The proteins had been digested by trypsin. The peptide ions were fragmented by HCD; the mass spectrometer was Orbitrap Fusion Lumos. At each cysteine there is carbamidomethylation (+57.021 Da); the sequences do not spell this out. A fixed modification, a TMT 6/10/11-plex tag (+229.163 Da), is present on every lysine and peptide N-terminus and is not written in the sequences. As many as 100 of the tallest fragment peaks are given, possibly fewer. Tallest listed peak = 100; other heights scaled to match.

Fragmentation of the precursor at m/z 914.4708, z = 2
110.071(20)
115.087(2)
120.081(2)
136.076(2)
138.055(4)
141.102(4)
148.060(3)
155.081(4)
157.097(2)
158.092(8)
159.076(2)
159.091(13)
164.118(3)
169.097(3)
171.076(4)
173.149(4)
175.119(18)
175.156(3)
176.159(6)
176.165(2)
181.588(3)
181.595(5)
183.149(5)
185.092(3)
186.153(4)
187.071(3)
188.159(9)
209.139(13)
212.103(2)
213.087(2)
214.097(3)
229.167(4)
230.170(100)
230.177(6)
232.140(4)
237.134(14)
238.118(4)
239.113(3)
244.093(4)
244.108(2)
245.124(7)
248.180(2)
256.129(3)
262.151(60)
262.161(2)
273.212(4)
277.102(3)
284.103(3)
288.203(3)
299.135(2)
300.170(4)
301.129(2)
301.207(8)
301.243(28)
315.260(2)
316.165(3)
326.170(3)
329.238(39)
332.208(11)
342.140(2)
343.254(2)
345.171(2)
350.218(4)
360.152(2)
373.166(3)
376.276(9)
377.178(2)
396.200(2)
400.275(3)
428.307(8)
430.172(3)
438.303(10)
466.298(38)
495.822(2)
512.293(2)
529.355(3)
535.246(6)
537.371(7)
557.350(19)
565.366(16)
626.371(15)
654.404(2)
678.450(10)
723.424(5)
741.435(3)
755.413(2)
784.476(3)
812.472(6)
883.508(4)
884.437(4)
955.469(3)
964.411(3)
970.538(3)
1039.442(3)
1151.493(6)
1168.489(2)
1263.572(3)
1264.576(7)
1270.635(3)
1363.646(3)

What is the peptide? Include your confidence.
VHVLWWNESADSR
Reliability: very strong, 99%

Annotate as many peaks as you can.
110.071: immonium H | 158.092: y1-NH3 | 159.091: immonium W | 175.119: y1 | 230.170: intact tag | 245.124: y2-NH3 | 262.151: y2 | 301.243: a1 | 329.238: b1 | 350.218: internal-HVL | 360.152: y3-NH3 | 377.178: y3 | 430.172: internal-WNE | 438.303: a2 | 466.298: b2 | 535.246: y5 | 537.371: a3 | 565.366: b3 | 678.450: b4 | 964.411: y8 | 1263.572: y10

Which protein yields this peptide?
Protein NipSnap homolog 3A isoform 1 (A0A4X1VE34), residues 194 to 206 (shared; other genes: 2).

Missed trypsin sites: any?
There are none.

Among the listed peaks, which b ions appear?
b1, b2, b3 and b4.

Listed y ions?
y1, y2, y3, y5, y8 and y10.